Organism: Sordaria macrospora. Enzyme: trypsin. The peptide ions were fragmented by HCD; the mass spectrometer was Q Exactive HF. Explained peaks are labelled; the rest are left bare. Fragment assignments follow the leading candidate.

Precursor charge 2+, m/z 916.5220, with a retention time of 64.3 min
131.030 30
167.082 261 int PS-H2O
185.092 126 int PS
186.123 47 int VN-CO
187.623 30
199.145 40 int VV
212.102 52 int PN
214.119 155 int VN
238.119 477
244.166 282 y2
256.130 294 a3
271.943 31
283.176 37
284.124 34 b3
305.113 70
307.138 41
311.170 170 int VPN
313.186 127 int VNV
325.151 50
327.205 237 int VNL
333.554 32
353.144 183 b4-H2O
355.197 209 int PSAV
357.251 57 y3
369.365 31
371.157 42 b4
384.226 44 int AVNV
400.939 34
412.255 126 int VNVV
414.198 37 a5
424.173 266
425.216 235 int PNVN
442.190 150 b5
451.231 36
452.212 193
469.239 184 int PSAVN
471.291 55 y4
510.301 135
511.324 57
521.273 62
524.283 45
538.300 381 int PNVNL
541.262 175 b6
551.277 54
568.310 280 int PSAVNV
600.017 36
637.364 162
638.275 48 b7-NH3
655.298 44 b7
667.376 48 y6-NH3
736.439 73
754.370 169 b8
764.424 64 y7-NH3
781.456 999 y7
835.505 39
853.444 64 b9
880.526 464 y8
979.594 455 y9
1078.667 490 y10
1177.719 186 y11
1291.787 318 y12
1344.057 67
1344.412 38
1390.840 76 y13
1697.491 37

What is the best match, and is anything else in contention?
DAPSAVNVVVVPNVNLPK (confidence 99%)

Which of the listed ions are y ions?
y2, y3, y4, y7, y8, y9, y10, y11, y12 and y13.

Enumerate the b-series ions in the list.
b3, b4, b5, b6, b7, b8 and b9.

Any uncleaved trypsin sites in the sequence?
Count: 0.